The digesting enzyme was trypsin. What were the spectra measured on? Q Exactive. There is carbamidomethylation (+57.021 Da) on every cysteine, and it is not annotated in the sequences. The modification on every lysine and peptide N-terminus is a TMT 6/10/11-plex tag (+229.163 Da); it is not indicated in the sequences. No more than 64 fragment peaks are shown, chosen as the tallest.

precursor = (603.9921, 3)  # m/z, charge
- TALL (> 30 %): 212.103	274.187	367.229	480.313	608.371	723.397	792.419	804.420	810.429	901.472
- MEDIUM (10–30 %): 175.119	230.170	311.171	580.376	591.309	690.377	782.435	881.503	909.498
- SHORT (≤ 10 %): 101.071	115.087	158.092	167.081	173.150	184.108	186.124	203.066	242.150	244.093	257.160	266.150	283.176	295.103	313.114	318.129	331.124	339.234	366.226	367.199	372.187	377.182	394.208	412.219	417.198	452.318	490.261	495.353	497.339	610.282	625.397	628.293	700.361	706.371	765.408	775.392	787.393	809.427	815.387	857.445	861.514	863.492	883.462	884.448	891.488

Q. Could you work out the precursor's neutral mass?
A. 1808.954 Da, which is the difference m/z − 1.00728 multiplied by 3.

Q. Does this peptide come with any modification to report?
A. No, none.

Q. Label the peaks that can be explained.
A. 175.12 (y1); 274.19 (y2); 490.26 (y4); 591.31 (y5); 690.38 (y6); 804.42 (y7); 901.47 (y8); 367.23 (b1); 480.31 (b2); 608.37 (b3); 723.40 (b4); 810.43 (b5); 909.50 (b6); 158.09 (y1-NH3); 257.16 (y2-NH3); 372.19 (y3-NH3); 787.39 (y7-NH3); 883.46 (y8-H2O); 884.45 (y8-NH3); 706.37 (b4-NH3); 792.42 (b5-H2O); 891.49 (b6-H2O); 809.43 (b13-H2O 2+); 339.23 (a1); 452.32 (a2); 580.38 (a3); 782.44 (a5); 881.50 (a6); 184.11 (int(PN-CO)); 203.07 (int(DS)); 212.10 (int(PN)); 242.15 (int(IQ)); 244.09 (int(QD)); 311.17 (int(VPN)); 313.11 (int(QDS-H2O)); 318.13 (int(TTD)); 331.12 (int(QDS)); 412.22 (int(PNVT)); 417.20 (int(VTTD)); 628.29 (int(PNVTTD)); 101.07 (imm(Q)); 230.17 (whole tag)

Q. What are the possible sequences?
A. HIQDSVPNVTTDVR (99%)

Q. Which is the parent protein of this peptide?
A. Serine/threonine-protein kinase PrkC (prkC, A0A0U1MJC3), residues 221 to 234; number of other genes with the same peptide: 8.

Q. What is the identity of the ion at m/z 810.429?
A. At m/z 810.429: b5, corresponding to the first 5 residues (HIQDS), charge 1+.

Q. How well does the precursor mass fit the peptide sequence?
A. The error is -2.1 ppm, given a calculated m/z of 603.9934.